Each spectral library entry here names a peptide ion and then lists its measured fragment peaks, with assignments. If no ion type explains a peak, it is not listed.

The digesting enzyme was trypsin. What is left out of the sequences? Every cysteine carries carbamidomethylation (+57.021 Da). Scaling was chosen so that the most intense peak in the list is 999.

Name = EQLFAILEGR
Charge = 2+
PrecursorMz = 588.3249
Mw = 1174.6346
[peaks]
102.05 : 94 <a1> | 120.08 : 288 <imm(F)> | 175.12 : 106 <y1> | 215.11 : 70 <y2-NH3> | 215.14 : 28 <int LE-CO>
219.11 : 25 <int FA> | 230.11 : 26 <a2> | 232.14 : 368 <y2> | 233.16 : 51 <int LF-CO> | 240.10 : 608 <b2-H2O>
241.08 : 146 <b2-NH3> | 243.13 : 51 <int LE> | 258.11 : 458 <b2> | 261.16 : 93 <int LF> | 332.20 : 94 <int LFA>
344.16 : 25 <y3-NH3> | 353.18 : 449 <b3-H2O> | 361.18 : 151 <y3> | 371.19 : 128 <b3> | 457.24 : 49 <y4-NH3>
474.27 : 523 <y4> | 500.25 : 178 <b4-H2O> | 571.28 : 52 <b5-H2O> | 658.39 : 999 <y6> | 805.45 : 987 <y7>
918.54 : 659 <y8>
ID confidence: 99%

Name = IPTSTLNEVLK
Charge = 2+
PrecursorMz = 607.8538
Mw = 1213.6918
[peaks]
129.10 : 444 <y1-H2O> | 130.09 : 175 <y1-NH3> | 147.11 : 345 <y1> | 171.11 : 417 <int PT-CO> | 183.15 : 265 <a2>
199.11 : 403 <int PT> | 211.14 : 209 <b2> | 244.09 : 175 <int NE> | 260.20 : 196 <y2> | 359.27 : 112 <y3>
551.31 : 908 <y10(2+)> | 602.35 : 188 <y5> | 715.43 : 202 <y6> | 816.48 : 261 <y7> | 903.51 : 888 <y8>
1004.56 : 999 <y9> | 1101.62 : 298 <y10>
ID confidence: 99%

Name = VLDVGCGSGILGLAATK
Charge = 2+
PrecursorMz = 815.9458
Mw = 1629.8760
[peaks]
129.10 : 495 <y1-H2O> | 130.09 : 190 <y1-NH3> | 147.11 : 355 <y1> | 185.16 : 543 <a2> | 201.12 : 458 <int LD-CO>
213.16 : 436 <b2> | 229.12 : 250 <int LD> | 248.16 : 139 <y2> | 328.19 : 999 <b3> | 390.23 : 264 <y4>
560.34 : 357 <y6> | 673.42 : 351 <y7> | 843.53 : 185 <y9> | 930.55 : 197 <y10> | 987.58 : 387 <y11>
1147.61 : 234 <y12> | 1204.63 : 819 <y13> | 1303.70 : 157 <y14> | 1418.74 : 203 <y15>
ID confidence: 99%

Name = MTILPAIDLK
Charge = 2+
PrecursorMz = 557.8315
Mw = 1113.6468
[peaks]
104.05 : 165 <imm(M)> | 129.10 : 357 <y1-H2O> | 130.09 : 121 <y1-NH3> | 147.11 : 288 <y1> | 169.10 : 177 <int PA>
187.14 : 129 <int TI-CO> | 197.13 : 108 <int TI-H2O> | 199.18 : 185 <int IL-CO> | 201.12 : 199 <int ID-CO> | 205.10 : 238 <a2>
215.09 : 442 <b2-H2O> | 215.14 : 234 <int TI> | 227.18 : 111 <int IL> | 229.12 : 123 <int ID> | 233.10 : 256 <b2>
260.20 : 278 <y2> | 282.18 : 185 <int LPA> | 328.17 : 539 <b3-H2O> | 346.18 : 146 <b3> | 375.22 : 133 <y3>
397.21 : 566 <int PAID> | 488.31 : 85 <y4> | 510.29 : 187 <int PAIDL> | 656.40 : 999 <y6> | 769.48 : 268 <y7>
882.56 : 156 <y8> | 983.61 : 86 <y9>
ID confidence: 99%

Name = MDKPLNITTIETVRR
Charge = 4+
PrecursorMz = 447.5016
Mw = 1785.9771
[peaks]
104.05 : 323 <imm(M)> | 175.12 : 344 <y1> | 325.19 : 212 <int PLN> | 437.76 : 654 <y7(2+)> | 488.28 : 999 <y8(2+)>
544.82 : 320 <y9(2+)> | 601.84 : 332 <y10(2+)> | 643.35 : 175 <y5-NH3> | 658.39 : 218 <y11(2+)> | 706.91 : 958 <y12(2+)>
ID confidence: 99%